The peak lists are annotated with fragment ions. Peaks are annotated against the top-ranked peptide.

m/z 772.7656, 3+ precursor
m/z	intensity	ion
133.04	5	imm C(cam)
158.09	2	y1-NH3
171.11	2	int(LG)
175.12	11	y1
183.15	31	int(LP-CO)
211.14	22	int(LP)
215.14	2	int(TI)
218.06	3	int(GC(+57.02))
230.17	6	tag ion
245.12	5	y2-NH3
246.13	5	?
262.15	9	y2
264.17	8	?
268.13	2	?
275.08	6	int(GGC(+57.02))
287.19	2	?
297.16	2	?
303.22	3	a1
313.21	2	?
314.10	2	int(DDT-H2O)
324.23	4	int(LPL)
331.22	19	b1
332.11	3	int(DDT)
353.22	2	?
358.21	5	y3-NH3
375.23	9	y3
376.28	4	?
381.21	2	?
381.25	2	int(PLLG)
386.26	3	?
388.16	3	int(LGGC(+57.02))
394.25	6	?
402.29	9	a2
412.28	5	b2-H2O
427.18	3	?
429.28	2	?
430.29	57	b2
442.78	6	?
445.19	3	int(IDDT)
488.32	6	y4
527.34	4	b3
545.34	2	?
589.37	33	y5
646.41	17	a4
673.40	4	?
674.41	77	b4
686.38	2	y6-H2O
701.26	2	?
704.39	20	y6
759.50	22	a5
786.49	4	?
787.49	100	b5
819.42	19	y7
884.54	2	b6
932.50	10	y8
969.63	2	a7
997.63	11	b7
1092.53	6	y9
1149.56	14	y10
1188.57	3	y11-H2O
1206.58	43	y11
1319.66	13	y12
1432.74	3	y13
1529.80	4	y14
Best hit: (+229.16)-TVPFLPLLGGC(+57.02)IDDTILSR - 0.99
Molecular formula: C102[13C]4H175N24[15N]O30S | Precursor mass error: -0.5 ppm | Matched intensity: 91% | Taxon: Homo sapiens | Stretches of unproven order: none

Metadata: Derived from Homo sapiens. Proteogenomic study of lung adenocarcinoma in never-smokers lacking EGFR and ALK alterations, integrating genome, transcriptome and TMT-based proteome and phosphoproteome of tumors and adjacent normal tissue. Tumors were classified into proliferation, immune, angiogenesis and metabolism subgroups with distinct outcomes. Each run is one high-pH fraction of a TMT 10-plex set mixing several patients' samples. The sample: material: lung tissue; clinical group: never-smoker lung adenocarcinoma without EGFR or ALK alteration; extract: tryptic peptides, high-pH reversed-phase fraction, global proteome; fraction: 1. The enzyme used for digestion was trypsin. The instrument in this experiment was Q Exactive; ions were fragmented by HCD.